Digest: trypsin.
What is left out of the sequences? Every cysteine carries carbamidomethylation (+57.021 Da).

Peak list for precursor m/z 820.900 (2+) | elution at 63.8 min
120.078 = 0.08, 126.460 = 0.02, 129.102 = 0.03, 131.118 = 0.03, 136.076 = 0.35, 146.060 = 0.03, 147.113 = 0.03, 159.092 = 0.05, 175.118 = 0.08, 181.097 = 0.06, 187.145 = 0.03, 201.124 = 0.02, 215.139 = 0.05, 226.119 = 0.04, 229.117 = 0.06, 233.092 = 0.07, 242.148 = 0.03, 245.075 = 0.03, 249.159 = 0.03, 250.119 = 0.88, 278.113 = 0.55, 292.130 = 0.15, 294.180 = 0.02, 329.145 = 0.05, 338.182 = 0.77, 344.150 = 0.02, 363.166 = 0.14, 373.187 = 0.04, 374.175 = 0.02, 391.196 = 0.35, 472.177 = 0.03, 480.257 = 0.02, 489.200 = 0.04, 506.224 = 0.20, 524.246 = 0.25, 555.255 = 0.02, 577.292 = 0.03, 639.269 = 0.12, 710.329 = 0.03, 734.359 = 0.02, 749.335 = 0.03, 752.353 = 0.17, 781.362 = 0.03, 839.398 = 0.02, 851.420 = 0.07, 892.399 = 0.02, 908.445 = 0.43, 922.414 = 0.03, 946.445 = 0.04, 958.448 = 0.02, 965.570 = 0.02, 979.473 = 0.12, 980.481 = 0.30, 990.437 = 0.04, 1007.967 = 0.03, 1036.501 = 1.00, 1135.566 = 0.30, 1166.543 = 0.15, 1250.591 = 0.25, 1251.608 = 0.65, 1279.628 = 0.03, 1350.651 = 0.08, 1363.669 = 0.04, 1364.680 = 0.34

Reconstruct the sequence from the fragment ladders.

Charge 2+ and m/z 820.900 put the neutral mass of the precursor at 1639.785 Da.

With water plus a proton (19.018) as the starting point, the y ladder from the C-terminus reads:
y1 175.118: +156.100 = R
y2 338.182: +163.064 = Y
y ion 524.246: +186.064 = a gap, perhaps W, or A + D, or E + G
y ion 639.269: +115.023 = D
y ion 752.353: +113.084 = L/I
y ion 851.420: +99.067 = V
y ion 908.445: +57.025 = G
y ion 979.473: +71.028 = A
y ion 1036.501: +57.028 = G
y ion 1135.566: +99.065 = V
y ion 1250.591: +115.025 = D
y ion 1363.669: +113.078 = L/I
Interval from the last y ion to the full peptide (MH+): 277.12 = a gap, perhaps N + Y

b ladder (N-terminus first), start = proton (1.007):
b2 278.113: +277.106 = a gap, perhaps N + Y
b3 391.196: +113.083 = L/I
b4 506.224: +115.028 = D

That gives (277.106 Da)LDVGAGVLD(186.064 Da)YR; these steps do not settle the rest. L stands for leucine or isoleucine, which have the same mass.

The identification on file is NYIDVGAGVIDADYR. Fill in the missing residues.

NY weighs 277.106, for the gap of 277.106.
AD weighs 186.064, for the gap of 186.064.
Total: 1639.784 Da calculated, 1639.785 Da from the precursor.

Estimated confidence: 0.99
Peak labels:
136.076 imm. Y
175.118 y1
201.124 int ID-CO
229.117 int ID
250.119 a2
278.113 b2
338.182 y2
373.187 b3-H2O
374.175 b3-NH3
391.196 b3
489.200 b4-NH3
506.224 b4
524.246 y4
639.269 y5
752.353 y6
851.420 y7
908.445 y8
979.473 y9
1036.501 y10
1135.566 y11
1250.591 y12
1363.669 y13
Further peaks fit a co-eluting peptide: YQALWAQASEFEAK, charge 2, m/z 821.40; its peaks: y1 147.113, b2 292.130, b3 363.166, y6 710.329, y10 1166.543, y11 1279.628